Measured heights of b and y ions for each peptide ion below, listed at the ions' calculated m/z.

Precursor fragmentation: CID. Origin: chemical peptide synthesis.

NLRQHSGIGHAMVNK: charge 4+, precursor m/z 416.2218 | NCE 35
131.0815/6 [y2(2+)]
147.1128/89 [y1]
192.6213/8 [b3(2+)]
217.1225/16 [b5(3+)]
228.1343/46 [b2]
246.1331/53 [b6(3+)]
246.1360/53 [y4(2+)]
252.7989/19 [y7(3+)]
256.6506/13 [b4(2+)]
261.1557/100 [y2]
265.1403/17 [b7(3+)]
281.6545/138 [y5(2+)]
290.4936/40 [y8(3+)]
302.8350/74 [b8(3+)]
309.5007/95 [y9(3+)]
325.1801/505 [b5(2+)]
338.5114/127 [y10(3+)]
350.1840/130 [y6(2+)]
360.2242/561 [y3]
367.5284/999 [b10(3+)]
368.6961/467 [b6(2+)]
378.6947/241 [y7(2+)]
384.1977/392 [y11(3+)]
384.2354/392 [b3]
391.2075/404 [b11(3+)]
397.2068/112 [b7(2+)]
426.8839/46 [y12(3+)]
435.2367/193 [y8(2+)]
453.7488/199 [b8(2+)]
463.7475/466 [y9(2+)]
467.9105/142 [b13(3+)]
478.9176/554 [y13(3+)]
482.2596/299 [b9(2+)]
491.2646/617 [y4]
507.2635/995 [y10(2+)]
512.2939/529 [b4]
516.6123/556 [y14(3+)]
550.7891/590 [b10(2+)]
562.3018/514 [y5]
586.3076/192 [b11(2+)]
639.8222/11 [y12(2+)]
649.3528/29 [b5]
651.8278/116 [b12(2+)]
699.3607/16 [y6]
701.3621/97 [b13(2+)]
736.3849/14 [b6]
756.3821/28 [y7]
758.3835/5 [b14(2+)]
774.4148/3 [y14(2+)]
793.4064/4 [b7]
869.4662/6 [y8]
906.4904/5 [b8]
926.4877/1 [y9]
963.5119/8 [b9]

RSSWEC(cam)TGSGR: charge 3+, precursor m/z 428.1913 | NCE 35
160.0899/4 [y3(2+)]
166.0899/3 [b3(2+)]
175.1190/117 [y1]
188.6006/2 [y4(2+)]
232.1404/39 [y2]
239.1244/140 [y5(2+)]
244.1404/47 [b2]
259.1295/118 [b4(2+)]
319.1398/533 [y6(2+)]
319.1725/533 [y3]
323.6508/440 [b5(2+)]
331.1725/29 [b3]
376.1939/780 [y4]
383.6610/275 [y7(2+)]
403.6661/913 [b6(2+)]
454.1900/999 [b7(2+)]
477.2416/699 [y5]
482.7007/242 [b8(2+)]
517.2518/307 [b4]
520.2167/43 [y9(2+)]
526.2167/141 [b9(2+)]
554.7275/506 [b10(2+)]
637.2722/279 [y6]
646.2944/356 [b5]
766.3148/21 [y7]
806.3250/93 [b6]
907.3727/2 [b7]

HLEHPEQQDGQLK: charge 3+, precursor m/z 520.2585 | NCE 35
147.1128/13 [y1]
190.6001/5 [b3(2+)]
223.1421/169 [y4(2+)]
251.1503/745 [b2]
259.1295/73 [b4(2+)]
260.1969/162 [y2]
307.6559/31 [b5(2+)]
344.6848/30 [y6(2+)]
372.1772/775 [b6(2+)]
380.1928/336 [b3]
388.2554/29 [y3]
436.2065/456 [b7(2+)]
445.2769/999 [y4]
473.2354/32 [y8(2+)]
500.2358/344 [b8(2+)]
517.2518/3 [b4]
521.7618/7 [y9(2+)]
557.7493/470 [b9(2+)]
560.3038/376 [y5]
586.2599/121 [b10(2+)]
590.2913/82 [y10(2+)]
614.3045/13 [b5]
650.2892/850 [b11(2+)]
654.8126/405 [y11(2+)]
688.3624/443 [y6]
706.8313/340 [b12(2+)]
711.3546/839 [y12(2+)]
743.3471/160 [b6]
816.4210/881 [y7]
871.4057/62 [b7]
945.4636/226 [y8]
999.4643/10 [b8]
1042.5164/204 [y9]
1114.4912/5 [b9]
1171.5127/11 [b10]
1179.5753/2 [y10]
1299.5713/7 [b11]
1308.6179/1 [y11]

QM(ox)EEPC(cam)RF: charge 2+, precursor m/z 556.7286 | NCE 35
166.0863/7 [y1]
276.1013/17 [b2]
290.1390/13 [y4(2+)]
322.1874/58 [y2]
405.1439/9 [b3]
419.1816/4 [y6(2+)]
474.1891/42 [b7(2+)]
482.2180/32 [y3]
492.6993/9 [y7(2+)]
534.1865/44 [b4]
579.2708/999 [y4]
631.2392/4 [b5]
708.3134/67 [y5]
791.2698/5 [b6]
837.3560/85 [y6]
947.3710/3 [b7]
984.3914/2 [y7]

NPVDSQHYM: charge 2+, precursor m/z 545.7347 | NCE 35
212.1030/41 [b2]
311.1714/86 [b3]
313.1216/86 [y2]
333.1392/5 [y5(2+)]
389.6776/78 [b7(2+)]
390.6527/9 [y6(2+)]
426.1983/58 [b4]
440.1869/68 [y7(2+)]
450.1806/59 [y3]
471.2092/999 [b8(2+)]
488.7133/366 [y8(2+)]
513.2303/355 [b5]
578.2391/26 [y4]
641.2889/20 [b6]
665.2712/112 [y5]
778.3478/91 [b7]
780.2981/295 [y6]
879.3665/90 [y7]
941.4112/85 [b8]
976.4193/9 [y8]

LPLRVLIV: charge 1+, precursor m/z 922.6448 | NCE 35
324.2282/9 [b3]
443.3228/9 [y4]
480.3293/227 [b4]
579.3977/55 [b5]
599.4239/102 [y5]
692.4818/216 [b6]
712.5080/48 [y6]
805.5658/999 [b7]
809.5607/44 [y7]

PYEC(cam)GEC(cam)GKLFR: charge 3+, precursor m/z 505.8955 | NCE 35
175.1190/29 [y1]
218.1394/14 [y3(2+)]
261.1234/138 [b2]
282.1868/10 [y4(2+)]
310.6976/10 [y5(2+)]
322.1874/58 [y2]
390.7129/185 [y6(2+)]
435.2714/125 [y3]
455.2342/24 [y7(2+)]
483.7449/185 [y8(2+)]
541.2075/20 [b9(2+)]
550.1966/41 [b4]
563.7603/287 [y9(2+)]
597.7495/20 [b10(2+)]
607.2181/33 [b5]
620.3879/151 [y5]
628.2816/999 [y10(2+)]
671.2838/15 [b11(2+)]
709.8132/840 [y11(2+)]
736.2607/56 [b6]
780.4185/30 [y6]
896.2913/7 [b7]
909.4611/5 [y7]
953.3128/9 [b8]
966.4825/26 [y8]
1081.4077/5 [b9]
1126.5132/4 [y9]

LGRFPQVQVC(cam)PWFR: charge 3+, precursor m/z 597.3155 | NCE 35
175.1190/28 [y1]
237.6448/2 [b4(2+)]
254.6370/18 [y3(2+)]
286.1712/29 [b5(2+)]
303.1634/98 [y4(2+)]
322.1874/63 [y2]
327.2139/60 [b3]
350.2005/104 [b6(2+)]
383.1787/208 [y5(2+)]
399.7347/270 [b7(2+)]
432.7129/394 [y6(2+)]
463.7640/789 [b8(2+)]
474.2823/95 [b4]
496.7422/190 [y7(2+)]
508.2667/80 [y3]
513.2982/486 [b9(2+)]
546.2764/183 [y8(2+)]
571.3351/97 [b5]
593.3135/3 [b10(2+)]
605.3195/698 [y4]
610.3057/23 [y9(2+)]
641.8399/50 [b11(2+)]
658.8320/60 [y10(2+)]
699.3937/221 [b6]
732.3663/36 [y11(2+)]
734.8795/39 [b12(2+)]
765.3501/999 [y5]
798.4621/190 [b7]
808.4138/116 [b13(2+)]
810.4168/52 [y12(2+)]
838.9276/92 [y13(2+)]
864.4185/557 [y6]
926.5207/118 [b8]
992.4771/251 [y7]
1025.5891/83 [b9]
1091.5455/39 [y8]
1185.6198/20 [b10]
1219.6041/3 [y9]

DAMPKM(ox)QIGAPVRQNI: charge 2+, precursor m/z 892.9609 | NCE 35
318.1118/3 [b3]
374.2034/3 [y3]
415.1646/1 [b4]
466.2224/4 [b8(2+)]
484.2878/8 [y9(2+)]
530.2517/90 [b10(2+)]
530.3045/90 [y4]
543.2595/7 [b5]
548.3171/7 [y10(2+)]
621.8348/5 [y11(2+)]
628.3123/3 [b12(2+)]
629.3729/11 [y5]
685.8823/40 [y12(2+)]
690.2949/21 [b6]
706.3629/40 [b13(2+)]
726.4257/471 [y6]
734.4086/999 [y13(2+)]
770.3922/55 [b14(2+)]
797.4628/85 [y7]
799.9289/182 [y14(2+)]
818.3535/48 [b7]
827.4136/193 [b15(2+)]
835.4474/552 [y15(2+)]
854.4843/371 [y8]
931.4376/37 [b8]
967.5684/122 [y9]
988.4590/9 [b9]
1059.4962/61 [b10]
1095.6270/104 [y10]
1156.5490/1 [b11]
1242.6624/105 [y11]
1255.6173/22 [b12]
1370.7573/13 [y12]
1411.7185/18 [b13]
1467.8101/53 [y13]
1653.8199/1 [b15]

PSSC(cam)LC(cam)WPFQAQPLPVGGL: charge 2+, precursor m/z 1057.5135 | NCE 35
345.2133/2 [y4]
432.1548/9 [b4]
442.2660/203 [y5]
545.2388/30 [b5]
555.3501/9 [y6]
652.4028/276 [y7]
705.2695/127 [b6]
780.4614/157 [y8]
851.4985/112 [y9]
891.3488/719 [b7]
979.5571/95 [y10]
988.4016/15 [b8]
1126.6255/16 [y11]
1135.4700/92 [b9]
1223.6783/999 [y12]
1263.5286/127 [b10]
1334.5657/249 [b11]
1409.7576/243 [y13]
1462.6243/431 [b12]
1559.6770/3 [b13]
1569.7882/64 [y14]
1672.7610/328 [b14]
1682.8723/13 [y15]
1769.8138/1 [b15]
1842.9030/7 [y16]
1868.8822/3 [b16]
1925.9037/1 [b17]

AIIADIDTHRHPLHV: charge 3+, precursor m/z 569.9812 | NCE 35
184.6183/2 [y3(2+)]
185.1284/58 [b2]
233.1446/1 [y4(2+)]
255.1452/17 [y2]
298.2125/39 [b3]
368.2292/10 [y3]
369.2496/15 [b4]
379.7246/5 [y6(2+)]
448.2541/4 [y7(2+)]
465.2820/25 [y4]
475.7507/20 [b9(2+)]
484.2766/11 [b5]
498.7780/69 [y8(2+)]
553.8013/17 [b10(2+)]
556.2914/23 [y9(2+)]
597.3607/5 [b6]
602.3409/7 [y5]
612.8334/67 [y10(2+)]
622.3307/28 [b11(2+)]
670.3469/149 [y11(2+)]
670.8571/170 [b12(2+)]
705.8655/406 [y12(2+)]
712.3876/23 [b7]
727.3992/69 [b13(2+)]
758.4420/5 [y6]
762.4075/999 [y13(2+)]
795.9286/106 [b14(2+)]
813.4352/1 [b8]
818.9495/11 [y14(2+)]
895.5009/2 [y7]
950.4942/3 [b9]
996.5486/4 [y8]
1106.5953/1 [b10]
1111.5756/1 [y9]
1243.6542/1 [b11]

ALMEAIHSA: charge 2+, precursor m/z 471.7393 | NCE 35
177.0870/71 [y2]
185.1284/439 [b2]
314.1459/323 [y3]
314.1585/323 [y6(2+)]
316.1689/123 [b3]
379.6787/649 [y7(2+)]
427.2155/764 [b8(2+)]
427.2299/764 [y4]
436.2207/79 [y8(2+)]
445.2115/154 [b4]
498.2671/272 [y5]
516.2487/169 [b5]
627.3097/383 [y6]
629.3327/296 [b6]
758.3502/999 [y7]
766.3916/146 [b7]
853.4236/20 [b8]
871.4342/5 [y8]

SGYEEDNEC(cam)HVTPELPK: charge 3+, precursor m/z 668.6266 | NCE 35
244.1656/31 [y2]
292.1761/5 [y5(2+)]
308.1241/113 [b3]
357.2496/21 [y3]
392.2342/9 [y7(2+)]
437.1667/88 [b4]
486.2922/2 [y4]
540.7789/113 [y9(2+)]
566.2093/88 [b5]
583.3450/110 [y5]
605.3002/102 [y10(2+)]
611.2093/21 [b10(2+)]
660.7435/82 [b11(2+)]
662.3217/111 [y11(2+)]
681.2362/23 [b6]
684.3926/102 [y6]
711.2673/28 [b12(2+)]
719.8352/420 [y12(2+)]
783.4611/43 [y7]
784.3565/843 [y13(2+)]
795.2792/8 [b7]
824.3150/23 [b14(2+)]
848.8778/999 [y14(2+)]
880.8571/23 [b15(2+)]
920.5200/19 [y8]
924.3218/14 [b8]
929.3834/9 [b16(2+)]
930.4094/205 [y15(2+)]
958.9202/59 [y16(2+)]
1080.5507/12 [y9]
1084.3524/11 [b9]
1209.5933/4 [y10]
1323.6361/1 [y11]
1421.5273/5 [b12]
1567.7057/1 [y13]